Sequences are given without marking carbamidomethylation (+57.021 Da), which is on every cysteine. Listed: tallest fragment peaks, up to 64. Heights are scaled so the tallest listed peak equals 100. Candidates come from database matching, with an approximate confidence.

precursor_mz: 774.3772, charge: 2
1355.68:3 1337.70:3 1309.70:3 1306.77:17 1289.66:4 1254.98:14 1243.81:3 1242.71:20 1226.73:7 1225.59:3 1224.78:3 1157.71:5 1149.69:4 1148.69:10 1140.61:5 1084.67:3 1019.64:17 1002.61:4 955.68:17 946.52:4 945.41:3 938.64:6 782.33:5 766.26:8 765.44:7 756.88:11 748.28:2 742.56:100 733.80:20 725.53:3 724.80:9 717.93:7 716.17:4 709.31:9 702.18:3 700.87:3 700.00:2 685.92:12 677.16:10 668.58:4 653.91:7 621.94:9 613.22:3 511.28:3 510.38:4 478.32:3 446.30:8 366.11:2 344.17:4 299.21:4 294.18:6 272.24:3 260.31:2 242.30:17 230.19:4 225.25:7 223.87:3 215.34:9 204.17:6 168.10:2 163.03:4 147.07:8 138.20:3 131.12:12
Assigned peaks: b2+ (242.30); y9+ (1019.64); y12+ (1306.77); y10+ (1148.69); y12++ (653.91); b2-NH3+ (225.25); a12+ (1226.73); y13++ (717.93); y2+ (294.18); a9+ (938.64); b11+ (1140.61); y10+ isotope (1149.69); b3+ (299.21); y9++ (510.38); y9-NH3+ (1002.61); y12-NH3+ (1289.66); y4-NH3+ (478.32)
Peptide call: LQGTEPRPSSSNM(ox)K
Estimated probability: 99%
Not ruled out: none
Chemical formula: C62H106N20O24S
Precursor mass error: -0.7 ppm
Bond coverage: 7 of 13
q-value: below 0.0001
Protein match: Kinesin light chain 4 (KLC4, Q9NSK0)
Location: 573-586
Neutral mass: 1546.740 Da

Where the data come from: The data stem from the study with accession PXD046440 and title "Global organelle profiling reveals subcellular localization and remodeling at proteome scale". Species in the dataset: Homo sapiens and Human coronavirus OC43. The study maps the subcellular location of human proteins by immuno-capture of organelles and subcellular structures from HEK293 cells carrying CRISPR-introduced endogenous tags, followed by mass spectrometry. It also profiles how protein localization changes after infection with coronavirus OC43. A centrifugation-based nuclear/organelle/cytosol fractionation complements the immunoprecipitations. The sample: strain: HEK293; material: cells. Digested with trypsin. Mass spectrometer: Orbitrap Fusion Lumos. Fragmentation method: HCD. Fragment tolerance: 0.5 m/z.